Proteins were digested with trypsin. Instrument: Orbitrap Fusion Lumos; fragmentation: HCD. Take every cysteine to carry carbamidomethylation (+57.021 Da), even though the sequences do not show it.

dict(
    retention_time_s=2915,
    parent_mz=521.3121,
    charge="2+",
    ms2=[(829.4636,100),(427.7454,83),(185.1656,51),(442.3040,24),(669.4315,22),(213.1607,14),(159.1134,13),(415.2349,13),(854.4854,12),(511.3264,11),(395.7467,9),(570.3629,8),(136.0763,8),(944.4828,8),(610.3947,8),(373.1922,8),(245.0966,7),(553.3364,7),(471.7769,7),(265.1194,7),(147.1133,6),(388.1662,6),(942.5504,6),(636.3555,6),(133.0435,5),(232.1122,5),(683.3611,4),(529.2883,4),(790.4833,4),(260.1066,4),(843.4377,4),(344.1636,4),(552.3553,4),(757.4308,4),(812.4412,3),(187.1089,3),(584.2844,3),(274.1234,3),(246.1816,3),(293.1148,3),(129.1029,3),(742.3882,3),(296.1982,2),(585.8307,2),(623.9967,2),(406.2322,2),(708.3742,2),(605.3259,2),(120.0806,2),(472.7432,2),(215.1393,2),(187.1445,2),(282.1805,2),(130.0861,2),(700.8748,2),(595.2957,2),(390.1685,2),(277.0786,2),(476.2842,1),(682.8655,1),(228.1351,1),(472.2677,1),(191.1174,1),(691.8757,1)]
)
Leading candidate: VICVQPVVK
Confidence in the match: almost certain
Other candidates: none
Theoretical neutral mass: 1040.6052 Da
Precursor error: +4.2 ppm
Matched intensity: 55%
Precursor neutral mass: 1040.610 Da
Residues the ladder does not order: P6-V7
Labelled peaks:
829.4636	y_7
185.1656	a_2
442.3040	y_4
669.4315	y_6
213.1607	b_2
415.2349	y_7 2+
570.3629	y_5
373.1922	b_3
553.3364	y_5-NH3
471.7769	y_8 2+
147.1133	y_1
388.1662	internal CVQ
942.5504	y_8
133.0435	imm C(cam)
232.1122	internal CV-CO
260.1066	internal CV
812.4412	y_7-NH3
274.1234	internal IC
246.1816	y_2
129.1029	y_1-H2O
296.1982	internal PVV
130.0861	y_1-NH3
228.1351	internal VQ